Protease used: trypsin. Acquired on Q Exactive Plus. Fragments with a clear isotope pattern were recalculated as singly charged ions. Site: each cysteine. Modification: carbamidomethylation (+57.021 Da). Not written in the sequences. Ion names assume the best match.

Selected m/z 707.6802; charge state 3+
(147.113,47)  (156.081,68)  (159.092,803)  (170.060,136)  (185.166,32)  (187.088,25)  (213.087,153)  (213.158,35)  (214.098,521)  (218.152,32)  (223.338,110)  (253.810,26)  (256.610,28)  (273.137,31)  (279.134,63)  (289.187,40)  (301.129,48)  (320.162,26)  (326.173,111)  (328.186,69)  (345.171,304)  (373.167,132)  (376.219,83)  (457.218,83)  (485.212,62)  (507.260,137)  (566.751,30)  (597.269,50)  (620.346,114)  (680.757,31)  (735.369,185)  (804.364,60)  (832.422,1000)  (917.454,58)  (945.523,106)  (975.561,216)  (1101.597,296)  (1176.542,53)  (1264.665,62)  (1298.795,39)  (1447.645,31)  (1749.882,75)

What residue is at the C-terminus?
Lysine (K)

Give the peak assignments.
- y1, 147.11
- y2, 218.15
- y3, 289.19
- y4, 376.22
- y5, 507.26
- y6, 620.35
- y7, 735.37
- y8, 832.42
- y9, 945.52
- y11, 1101.60
- y12, 1264.67
- b2, 373.17
- b9, 1176.54
- a2, 345.17
- internal-VL-CO, 185.17
- internal-PD, 213.09
- internal-VL, 213.16
- internal-HY-CO, 273.14
- internal-HY, 301.13
- internal-YGV, 320.16
- internal-LPD, 326.17
- internal-HYGV, 457.22
- internal-AFEH, 485.21
- immonium W, 159.09

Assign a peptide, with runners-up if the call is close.
WWAFEHYGVLPDIMSAAK, very strong, 99%

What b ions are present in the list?
b2 and b9.